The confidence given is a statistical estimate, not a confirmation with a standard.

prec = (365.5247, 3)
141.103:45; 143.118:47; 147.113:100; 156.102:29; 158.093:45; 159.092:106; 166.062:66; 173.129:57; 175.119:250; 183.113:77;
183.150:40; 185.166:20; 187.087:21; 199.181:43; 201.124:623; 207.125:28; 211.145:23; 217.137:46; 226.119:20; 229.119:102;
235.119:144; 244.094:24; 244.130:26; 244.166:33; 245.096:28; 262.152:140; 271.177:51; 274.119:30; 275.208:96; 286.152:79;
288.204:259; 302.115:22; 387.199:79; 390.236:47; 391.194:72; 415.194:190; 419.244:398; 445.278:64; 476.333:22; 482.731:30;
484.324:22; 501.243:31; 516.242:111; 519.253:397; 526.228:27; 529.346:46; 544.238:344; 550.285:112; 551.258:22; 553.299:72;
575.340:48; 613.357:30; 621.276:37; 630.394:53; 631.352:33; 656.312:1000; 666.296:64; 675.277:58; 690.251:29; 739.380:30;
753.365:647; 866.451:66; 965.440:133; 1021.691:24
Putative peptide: DLLPHQESR
Confidence: near certain
Molecular formula: C46H75N15O16; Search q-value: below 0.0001; Protein: Activating signal cointegrator 1 (Trip4, Q9QXN3); Neutral mass: 1093.552 Da; Stretches of unproven order: D1-L2
Fragment annotation: 158.093 (y_1-NH3) | 175.119 (y_1) | 183.150 (LP-CO internal) | 201.124 (a_2) | 207.125 (PH-CO internal) | 211.145 (LP internal) | 229.119 (b_2) | 235.119 (PH internal) | 262.152 (y_2) | 391.194 (y_3) | 501.243 (y_4-H2O) | 519.253 (y_4) | 656.312 (y_5) | 753.365 (y_6) | 866.451 (y_7)

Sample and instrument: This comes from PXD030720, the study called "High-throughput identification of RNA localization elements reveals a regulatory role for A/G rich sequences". The sample originates from Mus musculus. Sample details: material: RNA pull-down eluate from differentiated neuronal cell lysate; extract: desthiobiotinylated RNA affinity purification. The proteins had been digested by trypsin. MS instrument: Q Exactive HF. Where isotope peaks gave a fragment's charge, it was converted to its singly charged m/z.